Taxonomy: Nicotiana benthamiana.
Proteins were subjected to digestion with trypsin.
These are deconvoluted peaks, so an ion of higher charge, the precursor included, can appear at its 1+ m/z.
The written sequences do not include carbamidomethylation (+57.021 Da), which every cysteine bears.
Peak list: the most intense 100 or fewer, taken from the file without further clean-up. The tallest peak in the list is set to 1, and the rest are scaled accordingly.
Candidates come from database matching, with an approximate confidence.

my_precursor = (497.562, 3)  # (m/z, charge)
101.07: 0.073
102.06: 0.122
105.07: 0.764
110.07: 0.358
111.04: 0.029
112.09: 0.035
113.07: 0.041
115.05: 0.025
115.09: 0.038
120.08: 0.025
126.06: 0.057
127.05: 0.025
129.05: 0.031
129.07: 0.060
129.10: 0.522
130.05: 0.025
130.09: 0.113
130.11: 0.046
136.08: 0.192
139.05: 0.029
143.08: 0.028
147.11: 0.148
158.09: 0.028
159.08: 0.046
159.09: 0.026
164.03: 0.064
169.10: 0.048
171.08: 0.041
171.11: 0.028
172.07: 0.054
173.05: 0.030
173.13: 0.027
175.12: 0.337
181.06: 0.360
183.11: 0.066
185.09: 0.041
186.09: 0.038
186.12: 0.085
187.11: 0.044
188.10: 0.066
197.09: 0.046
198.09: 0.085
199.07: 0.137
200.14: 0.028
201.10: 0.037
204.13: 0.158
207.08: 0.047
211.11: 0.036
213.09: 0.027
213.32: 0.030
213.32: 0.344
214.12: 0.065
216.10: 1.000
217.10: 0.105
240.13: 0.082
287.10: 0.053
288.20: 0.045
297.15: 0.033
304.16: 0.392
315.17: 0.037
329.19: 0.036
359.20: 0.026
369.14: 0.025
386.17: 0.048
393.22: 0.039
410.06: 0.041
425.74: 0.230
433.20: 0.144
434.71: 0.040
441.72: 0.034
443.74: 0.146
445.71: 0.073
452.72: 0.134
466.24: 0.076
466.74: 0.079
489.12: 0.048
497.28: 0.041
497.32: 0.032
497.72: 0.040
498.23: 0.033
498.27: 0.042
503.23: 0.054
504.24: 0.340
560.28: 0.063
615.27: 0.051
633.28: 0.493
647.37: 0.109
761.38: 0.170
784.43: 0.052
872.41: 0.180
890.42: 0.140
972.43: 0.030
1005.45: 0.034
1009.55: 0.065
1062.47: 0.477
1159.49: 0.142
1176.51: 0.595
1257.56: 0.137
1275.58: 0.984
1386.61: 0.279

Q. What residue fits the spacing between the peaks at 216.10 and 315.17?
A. The gap comes to 99.07. The residue that fits is valine (V), residue mass 99.07.

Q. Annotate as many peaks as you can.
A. y(1) +R (175.12), y(2) +E (304.16), y(3) +E (433.20), y(4) +A (504.24), y(5) +E (633.28), y(6) +K (761.38), y(7) +E (890.42), y(7)^2 (445.71), y(8) +D (1005.45), y(8)^2 (503.23), y(9) +G (1062.47), y(10) +N (1176.51), y(11) +V (1275.58), b(2) +SQ (216.10), b(3) +V (315.17), y(1)-NH3 (158.09), y(5)-H2O (615.27), y(7)-H2O (872.41), y(10)-NH3 (1159.49), y(12)-NH3 (1386.61), b(2)-H2O (198.09), b(2)-NH3 (199.07), b(3)-H2O (297.15), a(2) (188.10), internal NG (172.07), internal VN-CO (186.12), internal VN (214.12), internal NGD (287.10), internal VNGD (386.17), Imm-Q (101.07), Imm-E (102.06), Imm-R-NH3 (112.09), b(2) 13C (217.10)

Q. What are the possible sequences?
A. SQVNGDEKEAEER
Chance of being right: 99%
Alternative assignments: nothing close

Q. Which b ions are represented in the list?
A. b2 and b3.